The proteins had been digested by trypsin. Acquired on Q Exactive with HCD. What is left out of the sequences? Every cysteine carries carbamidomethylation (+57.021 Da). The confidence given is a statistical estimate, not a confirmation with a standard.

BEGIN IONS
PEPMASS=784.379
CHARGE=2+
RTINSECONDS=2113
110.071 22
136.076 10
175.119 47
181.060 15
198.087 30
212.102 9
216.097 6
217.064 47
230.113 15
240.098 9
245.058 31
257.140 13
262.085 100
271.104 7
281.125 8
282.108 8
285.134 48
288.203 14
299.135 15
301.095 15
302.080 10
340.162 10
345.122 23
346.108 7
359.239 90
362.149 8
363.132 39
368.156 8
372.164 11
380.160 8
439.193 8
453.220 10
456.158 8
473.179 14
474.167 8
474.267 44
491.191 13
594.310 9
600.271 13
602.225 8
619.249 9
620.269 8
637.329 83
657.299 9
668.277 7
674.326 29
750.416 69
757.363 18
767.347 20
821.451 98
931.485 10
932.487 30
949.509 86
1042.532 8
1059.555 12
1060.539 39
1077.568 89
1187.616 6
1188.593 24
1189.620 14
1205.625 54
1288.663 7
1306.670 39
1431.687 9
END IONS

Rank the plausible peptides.
M[Oxidation]NTQQQALYDALR
Match confidence: 99%

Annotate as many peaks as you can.
136.076 imm(Y)
175.119 y1
198.087 b2-CH4SO
212.102 internal TQ-H2O
216.097 internal NT
230.113 internal TQ
245.058 b2-NH3
262.085 b2
288.203 y2
299.135 b3-CH4SO
345.122 b3-H2O
346.108 b3-NH3
359.239 y3
363.132 b3
473.179 b4-H2O
474.167 b4-NH3
474.267 y4
491.191 b4
594.310 y10-H2O++
602.225 b5-NH3
619.249 b5
637.329 y5
750.416 y6
821.451 y7
932.487 y8-NH3
949.509 y8
1059.555 y9-H2O
1060.539 y9-NH3
1077.568 y9
1187.616 y10-H2O
1188.593 y10-NH3
1205.625 y10
1288.663 y11-H2O
1306.670 y11

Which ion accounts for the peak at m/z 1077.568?
That's y9 at m/z 1077.568, in other words the last 9 residues (QQALYDALR), charge 1+.

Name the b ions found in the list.
b2, b3, b4 and b5.